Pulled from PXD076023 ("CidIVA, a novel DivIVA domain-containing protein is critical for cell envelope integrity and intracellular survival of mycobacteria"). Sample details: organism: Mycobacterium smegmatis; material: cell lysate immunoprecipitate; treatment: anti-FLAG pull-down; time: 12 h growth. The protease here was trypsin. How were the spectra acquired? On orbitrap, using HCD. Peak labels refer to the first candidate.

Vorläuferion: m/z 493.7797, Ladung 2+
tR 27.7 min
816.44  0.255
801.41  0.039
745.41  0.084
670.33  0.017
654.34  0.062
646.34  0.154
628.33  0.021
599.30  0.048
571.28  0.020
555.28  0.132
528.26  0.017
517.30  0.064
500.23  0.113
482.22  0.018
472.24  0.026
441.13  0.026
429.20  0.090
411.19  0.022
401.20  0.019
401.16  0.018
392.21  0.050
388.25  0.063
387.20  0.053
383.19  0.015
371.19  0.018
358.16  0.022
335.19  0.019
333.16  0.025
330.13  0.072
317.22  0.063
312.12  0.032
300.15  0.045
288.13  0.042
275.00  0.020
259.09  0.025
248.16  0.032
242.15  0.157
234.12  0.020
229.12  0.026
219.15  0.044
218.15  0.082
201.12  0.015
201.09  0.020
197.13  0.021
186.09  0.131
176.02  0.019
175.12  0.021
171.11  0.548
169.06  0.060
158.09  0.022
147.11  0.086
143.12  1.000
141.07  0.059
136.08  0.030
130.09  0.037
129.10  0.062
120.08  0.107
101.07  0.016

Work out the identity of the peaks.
{"y1": 147.11, "y2": 218.15, "y3": 317.22, "y4": 388.25, "y5": 517.30, "y6": 646.34, "y7": 745.41, "y8": 816.44, "b2": 171.11, "b3": 242.15, "b6": 599.30, "y1-H2O": 129.10, "y1-NH3": 130.09, "y2-NH3": 201.12, "y6-H2O": 628.33, "a2": 143.12, "int EA": 201.09, "int VE": 229.12, "int EE": 259.09, "int AVE": 300.15, "int EEA-H2O": 312.12, "int EEA": 330.13, "int VEE": 358.16, "int EAVA": 371.19, "int AVEE": 429.20}

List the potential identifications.
- AVAVEEAVAK (very high, 99%)

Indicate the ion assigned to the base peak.
m/z 143.12 is identified as a2, representing the first 2 residues (AV), charge 1+, minus CO.

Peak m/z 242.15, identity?
Identity of m/z 242.15: b3 - the first 3 residues (AVA), charge 1+.

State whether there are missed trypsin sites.
No site was missed.

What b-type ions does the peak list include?
b2, b3 and b6.